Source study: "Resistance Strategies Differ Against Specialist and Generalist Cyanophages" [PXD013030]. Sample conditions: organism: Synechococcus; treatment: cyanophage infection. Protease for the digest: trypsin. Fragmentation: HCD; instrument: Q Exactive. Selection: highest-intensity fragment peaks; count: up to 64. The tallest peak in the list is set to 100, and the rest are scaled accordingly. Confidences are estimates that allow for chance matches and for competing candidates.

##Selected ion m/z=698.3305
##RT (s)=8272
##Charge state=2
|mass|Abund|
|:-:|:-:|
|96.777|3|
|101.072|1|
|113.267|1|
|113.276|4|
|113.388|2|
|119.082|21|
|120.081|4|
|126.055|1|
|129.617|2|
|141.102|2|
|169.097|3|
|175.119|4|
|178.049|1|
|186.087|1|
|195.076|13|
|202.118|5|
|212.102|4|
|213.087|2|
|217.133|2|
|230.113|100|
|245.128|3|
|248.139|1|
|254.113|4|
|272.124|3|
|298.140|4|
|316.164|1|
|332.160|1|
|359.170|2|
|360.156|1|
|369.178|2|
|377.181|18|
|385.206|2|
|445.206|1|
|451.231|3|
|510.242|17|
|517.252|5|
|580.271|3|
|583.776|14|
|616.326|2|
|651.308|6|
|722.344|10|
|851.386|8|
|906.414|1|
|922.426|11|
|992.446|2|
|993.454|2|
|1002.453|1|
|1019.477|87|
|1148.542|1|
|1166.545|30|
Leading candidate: TQFPAEAAEFER
ID confidence: 99%
Theoretical neutral mass: 1394.6466 Da; Mass error: -0.1 ppm; Share of listed intensity explained: 84%; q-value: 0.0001; Measured neutral mass: 1394.646 Da; Order not shown by the fragments: T1-Q2, F10-E11
Peak identities: Imm-Q 101.07; Imm-F 120.08; PA-CO internal 141.10; PA internal 169.10; y1 175.12; a2 202.12; b2-H2O 212.10; b2-NH3 213.09; FP-CO internal 217.13; b2 230.11; FP internal 245.13; AEA-H2O internal 254.11; AEA internal 272.12; PAE internal 298.14; FPA internal 316.16; b3-H2O 359.17; b3-NH3 360.16; PAEA internal 369.18; b3 377.18; FPAE internal 445.21; y3 451.23; y9++ 510.24; y4 580.27; y10++ 583.78; y5 651.31; y6 722.34; y7 851.39; y8 922.43; y9-NH3 1002.45; y9 1019.48; y10-H2O 1148.54; y10 1166.55